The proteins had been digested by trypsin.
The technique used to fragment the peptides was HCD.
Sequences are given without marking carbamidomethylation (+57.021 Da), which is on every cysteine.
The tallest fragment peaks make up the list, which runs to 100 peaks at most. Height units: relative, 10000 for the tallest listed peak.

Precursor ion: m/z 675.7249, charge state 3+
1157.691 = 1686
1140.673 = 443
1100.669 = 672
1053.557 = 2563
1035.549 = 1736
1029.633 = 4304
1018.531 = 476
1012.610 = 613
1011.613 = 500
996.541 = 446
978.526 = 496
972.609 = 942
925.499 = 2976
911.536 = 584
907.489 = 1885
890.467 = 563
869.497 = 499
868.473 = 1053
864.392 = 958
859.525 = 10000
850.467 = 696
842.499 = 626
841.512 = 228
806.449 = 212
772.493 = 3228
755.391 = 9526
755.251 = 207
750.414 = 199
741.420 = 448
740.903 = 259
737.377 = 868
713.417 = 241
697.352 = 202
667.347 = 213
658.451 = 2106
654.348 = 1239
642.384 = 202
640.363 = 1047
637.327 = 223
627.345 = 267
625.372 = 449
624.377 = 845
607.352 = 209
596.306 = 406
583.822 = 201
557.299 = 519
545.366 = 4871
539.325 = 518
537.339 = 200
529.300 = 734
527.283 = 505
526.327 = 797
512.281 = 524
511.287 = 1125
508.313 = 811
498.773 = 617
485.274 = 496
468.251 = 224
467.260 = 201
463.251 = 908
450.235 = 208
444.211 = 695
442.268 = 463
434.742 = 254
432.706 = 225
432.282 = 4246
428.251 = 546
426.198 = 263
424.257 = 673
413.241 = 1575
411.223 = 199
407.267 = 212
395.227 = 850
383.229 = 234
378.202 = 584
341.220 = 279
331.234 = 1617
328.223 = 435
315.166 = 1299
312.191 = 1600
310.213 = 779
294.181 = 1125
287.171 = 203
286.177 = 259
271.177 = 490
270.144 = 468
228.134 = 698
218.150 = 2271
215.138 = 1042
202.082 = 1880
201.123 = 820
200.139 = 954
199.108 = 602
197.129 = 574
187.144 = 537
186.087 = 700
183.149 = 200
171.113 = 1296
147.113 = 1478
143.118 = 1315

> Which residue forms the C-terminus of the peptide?
Lysine (K).

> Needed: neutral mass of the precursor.
From (m/z − 1.00728) × 3 we get 2024.153 Da.

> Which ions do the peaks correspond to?
- y1+, 147.113
- y2+, 218.150
- y3+, 331.234
- y4+, 432.282
- y5+, 545.366
- y6+, 658.451
- y7+, 772.493
- y8+, 859.525
- y9+, 972.609
- y10+, 1029.633
- y11+, 1100.669
- y12+, 1157.691
- b2+, 199.108
- b3+, 312.191
- b4+, 413.241
- b5+, 526.327
- b6+, 640.363
- b7+, 755.391
- b8+, 868.473
- b9+, 925.499
- b10+, 996.541
- b11+, 1053.557
- y2-H2O+, 200.139
- y2-NH3+, 201.123
- y8-H2O+, 841.512
- y8-NH3+, 842.499
- y10-H2O+, 1011.613
- y10-NH3+, 1012.610
- y12-NH3+, 1140.673
- y15-H2O++, 741.420
- b3-H2O+, 294.181
- b4-H2O+, 395.227
- b5-H2O+, 508.313
- b7-H2O+, 737.377
- b8-H2O+, 850.467
- b9-H2O+, 907.489
- b10-H2O+, 978.526
- b11-H2O+, 1035.549
- a2+, 171.113
- internal GAG, 186.087
- internal LT-CO, 187.144
- internal LT-H2O, 197.129
- internal SN, 202.082
- internal LT, 215.138
- internal LN, 228.134
- internal TLA, 286.177
- internal LTL-H2O, 310.213
- internal LSN, 315.166
- internal LTL, 328.223
- internal NIL, 341.220
- internal LSNI, 428.251
- internal LTLN, 442.268
- internal TLND, 444.211
- internal PLTLND, 654.348

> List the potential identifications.
TPLTLNDLGAGLSNILTLAK [98%]

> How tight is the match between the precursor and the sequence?
The deviation from the calculated m/z of 675.7245 is +0.5 ppm.

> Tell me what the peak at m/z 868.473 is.
m/z 868.473: b8+, the first 8 residues (TPLTLNDL), charge 1+.